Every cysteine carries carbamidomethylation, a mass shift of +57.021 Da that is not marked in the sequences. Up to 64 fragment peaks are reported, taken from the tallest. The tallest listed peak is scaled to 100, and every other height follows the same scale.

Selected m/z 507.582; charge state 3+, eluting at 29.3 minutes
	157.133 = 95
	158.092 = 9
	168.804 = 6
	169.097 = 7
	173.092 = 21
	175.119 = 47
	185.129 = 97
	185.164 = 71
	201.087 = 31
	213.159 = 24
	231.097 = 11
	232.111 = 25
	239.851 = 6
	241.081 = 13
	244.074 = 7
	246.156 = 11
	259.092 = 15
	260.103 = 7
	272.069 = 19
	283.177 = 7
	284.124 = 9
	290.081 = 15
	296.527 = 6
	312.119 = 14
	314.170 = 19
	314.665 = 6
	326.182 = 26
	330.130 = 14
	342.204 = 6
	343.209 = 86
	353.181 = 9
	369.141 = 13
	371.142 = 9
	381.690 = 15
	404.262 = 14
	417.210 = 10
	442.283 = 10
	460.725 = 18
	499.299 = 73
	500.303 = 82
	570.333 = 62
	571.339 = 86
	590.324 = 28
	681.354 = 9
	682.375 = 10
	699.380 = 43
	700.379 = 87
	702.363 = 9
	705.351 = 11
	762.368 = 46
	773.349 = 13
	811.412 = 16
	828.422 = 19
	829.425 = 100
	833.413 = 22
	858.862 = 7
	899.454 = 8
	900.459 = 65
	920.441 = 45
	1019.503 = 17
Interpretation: LVECVSAGN(+0.98)ADKTR
Assignment confidence: confident, 99%
Mods: deamidation on N9
Molecular formula: C61H105N19O24S
Share of listed intensity explained: 23%
Bonds covered: 10 of 13
Source protein: Putative NADH dehydrogenase/NAD(P)H nitroreductase Rmet_1009 (rutE, Q1LPN1)
Protein positions: 65-78
Measured neutral mass: 1519.724 Da
Residues whose order the peaks leave open: L1-V2, A10-D11, K12-T13
Fragment ions:
185.16 a2
175.12 y1
762.37 y7
920.44 y9
590.32 y5
213.16 b2
833.41 y8
460.73 y9^2
1019.50 y10
381.69 y7^2
404.26 y3
705.35 y6
417.21 y8^2
158.09 y1-NH3
353.18 y6^2
342.20 b3

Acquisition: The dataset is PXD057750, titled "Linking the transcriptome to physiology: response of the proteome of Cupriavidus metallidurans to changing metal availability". Origin (species): Cupriavidus metallidurans CH34. Conditions of this sample: medium: Tris-buffered mineral salt medium with sodium gluconate. Protein digestion was performed with trypsin. Acquired on Orbitrap Exploris 480 with HCD.